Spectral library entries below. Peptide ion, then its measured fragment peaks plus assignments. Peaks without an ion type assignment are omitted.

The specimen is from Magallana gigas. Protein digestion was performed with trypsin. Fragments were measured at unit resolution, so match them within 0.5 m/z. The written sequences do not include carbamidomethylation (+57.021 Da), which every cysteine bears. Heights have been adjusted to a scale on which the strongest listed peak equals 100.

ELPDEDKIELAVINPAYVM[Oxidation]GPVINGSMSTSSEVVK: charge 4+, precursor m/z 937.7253
627.35 34 b11++
676.81 65 b12++
733.53 87 b13++
749.56 44 y7
790.36 40 b14++
836.45 86 y8
837.32 26 y8 M+1
874.52 28 b16++
919.71 33 y18++
1001.41 43 y19++
1054.34 26 y10
1079.30 32 b19++
1085.27 100 y21++
1205.85 68 b22++
1253.66 28 b11
1254.66 25 b11 M+1
1262.04 27 b23++
Estimated probability: 85%
Next best: ELPDEDKIELAVINPAYVMGPVINGSM[Oxidation]STSSEVVK (10%)

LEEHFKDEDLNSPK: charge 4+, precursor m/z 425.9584
215.18 8 a2
243.19 6 b2
331.33 23 y3
382.09 33 b9+++
419.82 18 b10+++
445.34 53 y4
446.31 14 y4 M+1
457.82 18 b11+++
487.04 35 y12+++ or b12+++
530.19 57 y13+++
558.37 8 y5
563.43 19 b9-H2O++
572.46 100 b9++
596.94 8 y10++
629.04 23 b10++
Estimated probability: 99%

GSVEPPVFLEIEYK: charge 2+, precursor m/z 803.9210
345.29 2 a4
373.29 6 b4
552.22 5 y4
618.00 100 y10++
666.36 4 b7
681.41 2 y5
682.45 3 y11++
732.07 2 y12++
794.56 12 y6
926.50 3 b9
941.49 3 y7
942.45 1 y7 M+1
1137.55 3 y9
1138.56 2 y9 M+1
1234.64 43 y10
1235.62 20 y10 M+1
1363.66 4 y11
1364.71 2 y11 M+1
Estimated probability: 99%

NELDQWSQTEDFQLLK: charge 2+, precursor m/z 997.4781
357.20 10 b3
373.33 10 y3
472.19 7 b4
501.33 8 y4
600.26 11 b5
648.36 19 y5
763.47 21 y6
764.43 8 y6 M+1
769.32 17 b6-NH3
770.44 6 b6-NH3 M+1
786.30 32 b6
787.31 13 b6 M+1
856.44 6 b7-NH3
873.36 9 b7
876.07 22 y14++
892.47 20 y7
893.49 9 y7 M+1
975.61 7 y8-H2O
983.43 6 b8-H2O
988.60 13 parent-H2O++
1102.46 7 b9
1103.49 10 y9-H2O
1121.54 17 y9
1122.56 11 y9 M+1
1190.59 9 y10-H2O
1191.51 11 y10-NH3
1208.57 100 y10
1209.58 60 y10 M+1
1231.59 7 b10
1346.47 7 b11
1347.51 5 b11 M+1
1377.61 9 y11-NH3
1394.65 38 y11
1395.66 30 y11 M+1
1493.69 6 b12
1522.68 11 y12
1523.81 10 y12 M+1
1621.66 8 b13
1622.68 7 b13 M+1
1637.71 15 y13
1638.82 12 y13 M+1
1734.68 7 b14
1735.79 6 b14 M+1
Estimated probability: 99%

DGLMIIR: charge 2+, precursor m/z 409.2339
173.06 3 b2
175.11 6 y1
258.17 12 a3
268.03 2 b3-H2O
286.18 52 b3
288.27 19 y2
323.33 9 y5++
400.34 27 parent-H2O++
401.33 51 y3
402.40 5 y3 M+1
417.19 8 b4
530.14 14 b5
531.27 2 b5 M+1
532.29 100 y4
533.27 9 y4 M+1
625.30 3 b6-H2O
643.34 6 b6
645.35 5 y5
Estimated probability: 99%

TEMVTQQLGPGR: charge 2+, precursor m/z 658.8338
231.09 5 b2
329.26 22 y3
362.20 9 b3
386.28 54 y4
387.31 5 y4 M+1
433.25 7 a4
461.18 9 b4
499.25 21 y5
627.34 17 y6
628.46 7 y6 M+1
649.43 100 parent-H2O++
755.42 14 y7
800.38 5 b7-H2O
818.35 12 b7
856.42 38 y8
857.43 13 y8 M+1
913.32 11 b8-H2O
914.39 11 b8-NH3
931.39 30 b8
932.37 10 b8 M+1
955.46 13 y9
970.41 7 b9-H2O
988.40 18 b9
989.36 8 b9 M+1
1086.47 10 y10
Estimated probability: 99%